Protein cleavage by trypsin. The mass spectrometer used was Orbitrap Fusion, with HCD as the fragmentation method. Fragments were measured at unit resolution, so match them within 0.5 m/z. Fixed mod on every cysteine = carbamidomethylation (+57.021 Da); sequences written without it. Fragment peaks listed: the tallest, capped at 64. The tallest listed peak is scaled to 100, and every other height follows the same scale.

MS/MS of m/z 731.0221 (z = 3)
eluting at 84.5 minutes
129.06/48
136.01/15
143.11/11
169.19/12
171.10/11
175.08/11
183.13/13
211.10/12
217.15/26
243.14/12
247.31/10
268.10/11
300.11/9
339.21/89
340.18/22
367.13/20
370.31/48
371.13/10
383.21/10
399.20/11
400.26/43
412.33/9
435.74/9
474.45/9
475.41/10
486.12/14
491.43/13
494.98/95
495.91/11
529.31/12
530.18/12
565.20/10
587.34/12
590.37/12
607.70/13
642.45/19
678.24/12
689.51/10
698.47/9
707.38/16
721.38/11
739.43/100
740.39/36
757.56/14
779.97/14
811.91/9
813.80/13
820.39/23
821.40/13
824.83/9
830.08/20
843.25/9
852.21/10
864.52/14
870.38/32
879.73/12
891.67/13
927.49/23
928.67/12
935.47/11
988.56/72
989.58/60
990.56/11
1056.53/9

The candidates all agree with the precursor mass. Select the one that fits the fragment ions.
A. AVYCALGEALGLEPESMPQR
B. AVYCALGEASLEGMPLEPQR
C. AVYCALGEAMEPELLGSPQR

The answer is B.

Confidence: confident
Fragment annotation: 136.01 imm. Y | 143.11 a2 | 171.10 b2 | 175.08 y1 | 370.31 y6++ | 383.21 y3-NH3 | 400.26 y3 | 435.74 y7++ | 529.31 y4 | 565.20 b5 | 642.45 y5 | 707.38 a7 | 721.38 y6-H2O | 739.43 y6 | 740.39 y6 iso1 | 757.56 y14++ | 864.52 b8 | 870.38 y7 | 927.49 y8 | 928.67 y8 iso1 | 935.47 b9 | 1056.53 y9